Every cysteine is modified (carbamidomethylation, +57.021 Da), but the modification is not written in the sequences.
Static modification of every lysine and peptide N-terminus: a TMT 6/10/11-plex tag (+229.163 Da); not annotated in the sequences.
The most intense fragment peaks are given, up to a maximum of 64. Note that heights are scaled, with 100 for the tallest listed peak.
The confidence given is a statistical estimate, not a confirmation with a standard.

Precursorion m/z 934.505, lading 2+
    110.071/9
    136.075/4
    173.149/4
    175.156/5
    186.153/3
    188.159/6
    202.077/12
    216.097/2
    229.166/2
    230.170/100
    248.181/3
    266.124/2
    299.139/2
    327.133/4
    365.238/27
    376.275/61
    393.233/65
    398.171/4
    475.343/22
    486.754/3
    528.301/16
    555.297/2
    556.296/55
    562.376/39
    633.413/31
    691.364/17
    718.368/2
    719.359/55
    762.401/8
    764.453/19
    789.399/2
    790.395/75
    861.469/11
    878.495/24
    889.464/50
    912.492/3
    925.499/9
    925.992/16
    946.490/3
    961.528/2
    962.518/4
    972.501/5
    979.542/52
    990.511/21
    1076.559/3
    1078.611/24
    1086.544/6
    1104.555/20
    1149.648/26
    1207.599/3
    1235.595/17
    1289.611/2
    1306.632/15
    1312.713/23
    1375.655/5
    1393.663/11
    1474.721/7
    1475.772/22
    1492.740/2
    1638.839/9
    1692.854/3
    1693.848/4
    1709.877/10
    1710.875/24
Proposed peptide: YYYAVTNMASVK 0.99
PTMs: only the fixed ones
Molecular formula: C81[13C]8H136N16[15N]2O23S
Theoretical neutral mass: 1866.9956 Da
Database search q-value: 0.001
From protein: N-acetylmuramoyl-L-alanine amidase (EU348_12515, A0A411DU74)
Assigned peaks: 376.28 (y1); 475.34 (y2); 562.38 (y3); 633.41 (y4); 764.45 (y5); 878.50 (y6); 979.54 (y7); 1078.61 (y8); 1149.65 (y9); 1312.71 (y10); 1475.77 (y11); 393.23 (b1); 556.30 (b2); 719.36 (b3); 790.40 (b4); 889.46 (b5); 990.51 (b6); 1104.56 (b7); 1235.60 (b8); 1306.63 (b9); 1393.66 (b10); 1492.74 (b11); 861.47 (y6-NH3); 961.53 (y7-H2O); 962.52 (y7-NH3); 972.50 (b6-H2O); 1086.54 (b7-H2O); 1289.61 (b9-NH3); 1375.66 (b10-H2O); 1474.72 (b11-H2O); 365.24 (a1); 528.30 (a2); 691.36 (a3); 762.40 (a4); 1076.56 (a7); 1207.60 (a8); 925.50 (precursor-H2O²⁺); 925.99 (precursor-NH3²⁺); 216.10 (internal TN); 299.14 (internal YY-CO); 327.13 (internal YY); 398.17 (internal YYA); 136.08 (immonium Y); 230.17 (cleaved tag)

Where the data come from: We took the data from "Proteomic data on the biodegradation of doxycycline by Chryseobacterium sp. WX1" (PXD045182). Sampled organism(s): Chryseobacterium sp. P567. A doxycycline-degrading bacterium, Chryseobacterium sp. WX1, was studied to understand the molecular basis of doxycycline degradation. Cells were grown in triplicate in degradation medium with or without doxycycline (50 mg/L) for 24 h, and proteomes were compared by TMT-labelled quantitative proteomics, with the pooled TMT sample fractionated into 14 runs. Sample conditions: strain: WX1; material: cells; time: 24 h; medium: doxycycline degradation medium. enzyme=trypsin. For these measurements the instrument was Orbitrap Exploris 480 and fragmentation was done by HCD.